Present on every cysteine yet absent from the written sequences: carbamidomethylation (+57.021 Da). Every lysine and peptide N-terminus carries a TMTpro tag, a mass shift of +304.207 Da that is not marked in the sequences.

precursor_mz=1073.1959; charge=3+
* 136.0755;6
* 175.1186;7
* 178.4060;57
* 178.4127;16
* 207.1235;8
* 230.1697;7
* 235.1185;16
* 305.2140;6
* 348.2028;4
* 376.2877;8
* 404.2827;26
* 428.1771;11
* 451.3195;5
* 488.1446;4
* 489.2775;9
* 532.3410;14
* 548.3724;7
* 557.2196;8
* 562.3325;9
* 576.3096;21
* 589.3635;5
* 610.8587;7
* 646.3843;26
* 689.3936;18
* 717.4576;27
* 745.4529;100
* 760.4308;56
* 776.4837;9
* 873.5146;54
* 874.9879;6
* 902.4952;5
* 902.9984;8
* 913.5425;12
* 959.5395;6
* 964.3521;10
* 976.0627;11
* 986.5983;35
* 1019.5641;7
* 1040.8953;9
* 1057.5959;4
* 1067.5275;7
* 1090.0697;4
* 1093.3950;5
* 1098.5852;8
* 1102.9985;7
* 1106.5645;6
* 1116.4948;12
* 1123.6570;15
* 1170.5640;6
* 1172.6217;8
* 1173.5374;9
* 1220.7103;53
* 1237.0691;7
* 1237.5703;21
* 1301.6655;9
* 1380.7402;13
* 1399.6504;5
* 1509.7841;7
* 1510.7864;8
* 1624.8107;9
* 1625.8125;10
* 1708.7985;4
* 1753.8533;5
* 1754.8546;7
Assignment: VQGGVPAGSDEYEDECPHLIALSSLNR
Estimated confidence: 0.99
Modifications: only the fixed ones; Calculated mass: 3216.5682 Da; Precursor error: -0.7 ppm; Matched intensity: 74%; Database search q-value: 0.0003; From protein: Serine/threonine-protein kinase RIO2 (RIOK2, Q9BVS4); Residues whose order the peaks leave open: P6-A7, G8-S9, S24-N26
Peak annotations:
136.0755	Imm-Y
175.1186	y(1)
207.1235	internal PH-CO
235.1185	internal PH
305.2140	cleaved tag
348.2028	internal PHL
376.2877	a(1)
404.2827	b(1)
428.1771	internal PAGSD
489.2775	y(4)
532.3410	b(2)
557.2196	internal PAGSDE
562.3325	y(10)²⁺
576.3096	y(5)
589.3635	b(3)
610.8587	y(11)²⁺
646.3843	b(4)
689.3936	y(6)
717.4576	a(5)
745.4529	b(5)
760.4308	y(7)
873.5146	y(8)
913.5425	b(7)
986.5983	y(9)
1057.5959	b(9)
1067.5275	precursor-NH3³⁺
1116.4948	b(18)²⁺
1123.6570	y(10)
1172.6217	b(10)
1220.7103	y(11)
1237.0691	y(22)²⁺
1301.6655	b(11)
1380.7402	y(12)
1509.7841	y(13)
1510.7864	y(13) 13C
1624.8107	y(14)
1625.8125	y(14) 13C
1708.7985	b(14)
1753.8533	y(15)
1754.8546	y(15) 13C

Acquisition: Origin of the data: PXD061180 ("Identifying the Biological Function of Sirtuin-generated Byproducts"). This one is from Homo sapiens. Conditions of this sample: strain: HCT116; material: cell lysate; extract: soluble fraction after 48-58 °C heat gradient; multiplexed treatments: water control, O-acetyl-ADP-ribose, ADP-ribose, nicotinamide, NAD, AMP (1 mM each). Protease used: trypsin. Spectra were recorded on Orbitrap Fusion Lumos using HCD fragmentation.